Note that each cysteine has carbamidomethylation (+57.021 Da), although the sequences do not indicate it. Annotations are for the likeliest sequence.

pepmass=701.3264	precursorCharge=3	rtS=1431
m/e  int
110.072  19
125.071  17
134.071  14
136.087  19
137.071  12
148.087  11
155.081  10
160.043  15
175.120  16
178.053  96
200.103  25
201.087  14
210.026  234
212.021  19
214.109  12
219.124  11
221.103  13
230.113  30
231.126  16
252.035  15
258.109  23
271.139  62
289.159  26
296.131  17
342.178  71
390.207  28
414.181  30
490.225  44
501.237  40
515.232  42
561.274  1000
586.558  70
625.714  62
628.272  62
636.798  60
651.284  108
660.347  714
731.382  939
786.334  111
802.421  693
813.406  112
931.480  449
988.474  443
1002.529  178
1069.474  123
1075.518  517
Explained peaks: 175.120 = y(1) | 289.159 = y(3) | 390.207 = y(4) | 561.274 = y(6) | 660.347 = y(7) | 731.382 = y(8) | 802.421 = y(9) | 988.474 = y(11) | 1075.518 = y(12) | 230.113 = b(2) | 414.181 = b(7)++ | 201.087 = int EA | 258.109 = int GEA | 271.139 = int VGN | 342.178 = int AVGN | 110.072 = Imm-H
Peptide: TQKHDGCLSSGEAAVGNTGGR
Posterior probability: 0.99
Next best: n/a
Error: -1.6 ppm
Matched intensity: 70%
Source protein: AB hydrolase-1 domain-containing protein (CHLRE_12g489200v5, A0A2K3D289)
Position in protein: 199-219
Organism: Chlamydomonas reinhardtii
Measured neutral mass: 2100.957 Da

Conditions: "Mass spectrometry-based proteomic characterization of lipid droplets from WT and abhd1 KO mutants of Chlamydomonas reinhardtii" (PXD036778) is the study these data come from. The sample was taken from Chlamydomonas reinhardtii. Conditions of this sample: material: isolated lipid droplets; treatment: nitrogen starvation; genotype: wild type. For digestion, trypsin was used. Which instrument? Q Exactive HF.